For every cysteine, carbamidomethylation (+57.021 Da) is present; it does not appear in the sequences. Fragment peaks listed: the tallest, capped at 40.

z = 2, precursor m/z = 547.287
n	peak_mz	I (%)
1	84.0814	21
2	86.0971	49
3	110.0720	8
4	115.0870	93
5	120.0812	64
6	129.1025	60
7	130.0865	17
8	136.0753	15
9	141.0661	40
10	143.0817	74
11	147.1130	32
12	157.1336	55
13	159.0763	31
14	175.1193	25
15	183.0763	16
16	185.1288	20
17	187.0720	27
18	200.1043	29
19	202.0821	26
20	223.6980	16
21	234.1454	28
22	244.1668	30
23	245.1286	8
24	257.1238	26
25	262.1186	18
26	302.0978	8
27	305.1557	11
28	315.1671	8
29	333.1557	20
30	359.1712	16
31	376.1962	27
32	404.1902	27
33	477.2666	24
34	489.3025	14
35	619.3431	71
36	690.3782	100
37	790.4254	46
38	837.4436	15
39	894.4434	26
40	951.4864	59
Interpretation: AAGGFAAATAASK (prob. 0.99)
Matched intensity: 68%
Residues the ladder does not order: T9-A11
Matched peaks: [(690.3782, "y8"), (115.0870, "a2"), (143.0817, "b2"), (619.3431, "y7"), (120.0812, "F immonium"), (129.1025, "y1-H2O"), (951.4864, "y11"), (141.0661, "internal-AS-H2O"), (147.1130, "y1"), (159.0763, "internal-AS"), (200.1043, "b3"), (234.1454, "y2"), (376.1962, "a5"), (404.1902, "b5"), (257.1238, "b4"), (477.2666, "y5"), (84.0814, "K-NH3 immonium"), (333.1557, "internal-AGGF"), (262.1186, "internal-GGF"), (130.0865, "y1-NH3"), (837.4436, "y9"), (315.1671, "internal-AAAT")]

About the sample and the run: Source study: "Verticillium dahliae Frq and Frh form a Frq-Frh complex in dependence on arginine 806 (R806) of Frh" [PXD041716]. Organism: Verticillium dahliae JR2. Recorded for this sample: strain: JR2; material: mycelium; medium: simulated xylem medium; time: 2 days; extract: GFP pull-down eluate. Proteins were proteolysed with trypsin. The mass spectrometer used for acquisition was Q Exactive HF. Multiply charged fragments may be listed at their singly charged m/z, since the data were charge-deconvoluted.